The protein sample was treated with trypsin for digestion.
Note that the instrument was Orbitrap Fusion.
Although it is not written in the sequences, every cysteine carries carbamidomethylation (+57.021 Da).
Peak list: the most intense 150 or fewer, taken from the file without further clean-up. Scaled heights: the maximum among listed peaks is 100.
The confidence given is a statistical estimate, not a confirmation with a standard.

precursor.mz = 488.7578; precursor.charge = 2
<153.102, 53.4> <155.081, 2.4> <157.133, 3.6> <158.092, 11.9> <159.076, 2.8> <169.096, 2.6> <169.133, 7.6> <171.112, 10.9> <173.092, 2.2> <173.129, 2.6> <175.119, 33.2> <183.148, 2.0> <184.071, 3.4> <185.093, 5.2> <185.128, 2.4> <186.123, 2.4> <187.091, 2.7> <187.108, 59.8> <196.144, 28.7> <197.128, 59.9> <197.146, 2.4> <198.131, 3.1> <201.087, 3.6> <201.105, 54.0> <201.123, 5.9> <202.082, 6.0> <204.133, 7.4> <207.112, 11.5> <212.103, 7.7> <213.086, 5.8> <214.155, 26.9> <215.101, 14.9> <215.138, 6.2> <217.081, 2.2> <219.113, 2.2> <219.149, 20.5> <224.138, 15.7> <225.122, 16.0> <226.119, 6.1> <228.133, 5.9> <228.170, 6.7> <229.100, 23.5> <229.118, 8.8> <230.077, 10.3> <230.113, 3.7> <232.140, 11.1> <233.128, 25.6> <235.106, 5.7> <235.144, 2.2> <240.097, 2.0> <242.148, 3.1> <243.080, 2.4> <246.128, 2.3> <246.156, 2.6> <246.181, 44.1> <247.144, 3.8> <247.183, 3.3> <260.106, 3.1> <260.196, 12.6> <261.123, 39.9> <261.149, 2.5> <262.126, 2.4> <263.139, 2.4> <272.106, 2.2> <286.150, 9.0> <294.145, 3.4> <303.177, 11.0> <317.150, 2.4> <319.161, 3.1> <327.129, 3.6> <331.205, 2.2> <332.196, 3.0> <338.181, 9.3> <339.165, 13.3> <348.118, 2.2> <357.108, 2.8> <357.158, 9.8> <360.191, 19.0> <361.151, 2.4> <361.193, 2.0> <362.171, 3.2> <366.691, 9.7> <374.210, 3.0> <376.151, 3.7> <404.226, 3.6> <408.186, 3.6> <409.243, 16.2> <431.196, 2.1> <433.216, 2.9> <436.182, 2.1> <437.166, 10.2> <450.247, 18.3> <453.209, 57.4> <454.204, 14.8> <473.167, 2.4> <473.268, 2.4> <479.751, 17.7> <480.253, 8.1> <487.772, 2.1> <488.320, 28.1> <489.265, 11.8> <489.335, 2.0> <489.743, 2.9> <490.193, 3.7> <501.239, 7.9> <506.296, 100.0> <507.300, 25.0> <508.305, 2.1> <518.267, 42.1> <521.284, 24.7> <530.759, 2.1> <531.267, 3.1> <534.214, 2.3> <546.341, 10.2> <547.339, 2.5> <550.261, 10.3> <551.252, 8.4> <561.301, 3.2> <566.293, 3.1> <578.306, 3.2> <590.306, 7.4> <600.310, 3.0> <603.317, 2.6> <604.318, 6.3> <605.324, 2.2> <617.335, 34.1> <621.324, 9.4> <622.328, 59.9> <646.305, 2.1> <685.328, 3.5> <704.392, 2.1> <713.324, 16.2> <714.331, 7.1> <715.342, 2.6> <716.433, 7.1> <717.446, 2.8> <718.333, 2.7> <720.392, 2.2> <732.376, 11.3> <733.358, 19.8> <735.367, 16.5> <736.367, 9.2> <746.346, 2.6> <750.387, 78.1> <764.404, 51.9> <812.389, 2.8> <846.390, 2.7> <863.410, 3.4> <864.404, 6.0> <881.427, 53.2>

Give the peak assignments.
y2+ +VK	246.181
y3+ +Y	409.243
y4+ +P	506.296
y5+ +D	621.324
y6+ +N	735.367
b2+ +QL	242.148
y2-H2O+	228.170
y5-H2O+	603.317
y6-NH3+	718.333
b2-H2O+	224.138
b2-NH3+	225.122
b3-H2O+	338.181
b3-NH3+	339.165
b4-H2O+	453.209
b5-H2O+	550.261
b6-H2O+	713.324
b7-H2O+	812.389
a2+	214.155
p-H2O++	479.751
internal NDP	327.129
internal PYV	360.191
internal DPY	376.151
internal NDPY	490.193
y2+ iso1	247.183
internal PYV iso1	361.193
p-H2O++ iso1	480.253
y4+ iso1	507.300
y4+ iso2	508.305
b6-H2O+ iso1	714.331
y6+ iso1	736.367

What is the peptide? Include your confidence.
QLNDPYVK
Confidence: 99%
Close rivals: none close
Another precursor seems to contribute: DVFVNTQR [z=2] - y1+ 175.119, b2+ 215.101, y2+ 303.177, b3+ 362.171, y3+ 404.226, y4+ 518.267, y5+ 617.335, y6+ 764.404